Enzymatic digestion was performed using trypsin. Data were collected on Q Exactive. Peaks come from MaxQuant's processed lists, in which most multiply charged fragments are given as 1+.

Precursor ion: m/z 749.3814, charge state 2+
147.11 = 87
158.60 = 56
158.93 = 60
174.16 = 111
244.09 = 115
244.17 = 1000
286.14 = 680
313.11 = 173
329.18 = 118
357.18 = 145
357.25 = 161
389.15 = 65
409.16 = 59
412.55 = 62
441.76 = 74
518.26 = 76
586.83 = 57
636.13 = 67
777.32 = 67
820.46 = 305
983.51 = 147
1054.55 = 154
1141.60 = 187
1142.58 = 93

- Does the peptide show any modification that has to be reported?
  No reportable modification.

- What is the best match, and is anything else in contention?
  IGDASAYTQYALPK
Match confidence: 0.99

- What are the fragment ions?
  147.11 y1, 244.09 internal-GDA, 244.17 y2, 286.14 b3, 329.18 a4, 357.18 b4, 357.25 y3, 820.46 y7, 983.51 y8, 1054.55 y9, 1141.60 y10

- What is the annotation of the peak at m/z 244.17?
  m/z 244.17 = y2; the last 2 residues (PK), charge 1+.

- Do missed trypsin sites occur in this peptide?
  None present.

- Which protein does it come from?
  Small ribosomal subunit protein eS26 (rps-26, O45499), residues 53 to 66.